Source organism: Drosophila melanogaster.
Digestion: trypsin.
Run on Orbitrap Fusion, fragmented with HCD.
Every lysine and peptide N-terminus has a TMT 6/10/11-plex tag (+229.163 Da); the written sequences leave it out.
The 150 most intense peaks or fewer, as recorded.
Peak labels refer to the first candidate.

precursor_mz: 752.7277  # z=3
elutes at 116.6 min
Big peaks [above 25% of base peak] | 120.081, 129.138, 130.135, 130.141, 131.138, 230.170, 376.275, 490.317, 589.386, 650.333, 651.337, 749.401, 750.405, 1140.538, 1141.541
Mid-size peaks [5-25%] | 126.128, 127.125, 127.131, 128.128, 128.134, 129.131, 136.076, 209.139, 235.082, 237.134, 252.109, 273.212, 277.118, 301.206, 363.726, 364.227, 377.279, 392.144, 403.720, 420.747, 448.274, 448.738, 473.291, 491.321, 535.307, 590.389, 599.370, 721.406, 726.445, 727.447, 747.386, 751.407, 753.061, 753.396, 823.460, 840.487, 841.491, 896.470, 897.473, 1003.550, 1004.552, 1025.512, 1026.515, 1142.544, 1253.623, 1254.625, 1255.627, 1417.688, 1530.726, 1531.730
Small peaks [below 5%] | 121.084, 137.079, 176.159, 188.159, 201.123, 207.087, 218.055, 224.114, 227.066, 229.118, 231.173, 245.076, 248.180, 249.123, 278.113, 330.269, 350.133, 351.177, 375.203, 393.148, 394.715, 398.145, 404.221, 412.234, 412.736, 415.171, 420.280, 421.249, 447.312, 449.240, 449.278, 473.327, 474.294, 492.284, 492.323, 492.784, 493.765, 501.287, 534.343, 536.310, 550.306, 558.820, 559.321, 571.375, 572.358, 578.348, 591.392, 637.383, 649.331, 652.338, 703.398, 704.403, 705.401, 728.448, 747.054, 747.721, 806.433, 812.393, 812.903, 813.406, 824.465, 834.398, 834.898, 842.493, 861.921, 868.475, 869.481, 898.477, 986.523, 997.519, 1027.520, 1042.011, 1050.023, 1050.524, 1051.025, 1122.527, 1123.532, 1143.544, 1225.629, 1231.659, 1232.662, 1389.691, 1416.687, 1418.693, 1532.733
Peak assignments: 490.32: y2 | 749.40: b5 | 650.33: b4 | 1140.54: b8 | 589.39: y3 | 1141.54: b8 isotope | 230.17: whole tag | 129.14: reporter | 750.41: b5 isotope | 130.14: reporter | 130.14: reporter | 376.28: y1 | 651.34: b4 isotope | 120.08: F immonium | 131.14: reporter | 129.13: reporter | 726.45: y4 | 491.32: y2 isotope | 896.47: b6 | 136.08: Y immonium | 590.39: y3 isotope | 363.73: y4 2+ | 1142.54: b8 2nd isotope | 840.49: y5 | 1254.63: b9 isotope | 1253.62: b9 | 392.14: int(FED) | 897.47: b6 isotope | 301.21: b1 | 1025.51: b7 | 727.45: y4 isotope | 473.29: y2-NH3 | 448.27: b2 | 252.11: int(NH) | 1003.55: y6 | 127.13: reporter | 1026.52: b7 isotope | 1531.73: b11 isotope | 841.49: y5 isotope | 209.14: int(HV-CO) | 277.12: int(FE) | 128.13: reporter | 1004.55: y6 isotope | 364.23: y4 2+ isotope | 751.41: b5 2nd isotope | 273.21: a1 | 1417.69: b10 isotope | 128.13: reporter | 721.41: a5 | 535.31: b3 | 127.13: reporter | 1530.73: b11 | 126.13: reporter | 237.13: int(HV) | 377.28: y1 isotope | 1255.63: b9 2nd isotope | 420.75: y5 2+ | 823.46: y5-NH3 | 245.08: int(ED) | 1532.73: b11 2nd isotope | 224.11: int(NH-CO) | 231.17: whole tag isotope | 393.15: int(FED) isotope | 351.18: int(NHV) | 1416.69: b10 | 415.17: int(YNH) | 652.34: b4 2nd isotope | 824.47: y5-NH3 isotope | 898.48: b6 2nd isotope | 1027.52: b7 2nd isotope | 834.90: b12 2+ isotope | 474.29: y2-NH3 isotope | 493.77: y6-NH3 2+ | 986.52: y6-NH3 | 868.48: a6 | 421.25: y5 2+ isotope | 591.39: y3 2nd isotope | 492.32: y2 2nd isotope | 420.28: a2 | 227.07: int(ED-H2O) | 201.12: int(DL-CO) | 997.52: a7 | 121.08: F immonium isotope | 1418.69: b10 2nd isotope | 1122.53: b8-H2O | 747.05: p-NH3 3+ | 558.82: y7 2+ | 350.13: int(FSD) | 559.32: y7 2+ isotope | 449.28: b2 isotope | 412.23: y5-NH3 2+ | 278.11: int(YN) | 249.12: int(FE-CO) | 572.36: y3-NH3 | 869.48: a6 isotope | 834.40: b12 2+ | 1123.53: b8-H2O isotope | 1232.66: y8 isotope | 137.08: Y immonium isotope | 1225.63: a9 | 550.31: y7-NH3 2+ | 1143.54: b8 3rd isotope | 412.74: y5-NH3 2+ isotope | 571.38: y3-H2O | 728.45: y4 2nd isotope | 536.31: b3 isotope | 229.12: int(DL) | 1231.66: y8 | 842.49: y5 2nd isotope
Putative peptide: AFSDVFEDLYNHVNK
Certainty: 0.99
Monoisotopic mass: 2255.1628 Da
Share of listed intensity explained: 90%
Backbone bonds with an ion: 14 of 14
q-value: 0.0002
Protein: Ribonucleoside-diphosphate reductase large subunit (RnrL, P48591)
Measured neutral mass: 2255.161 Da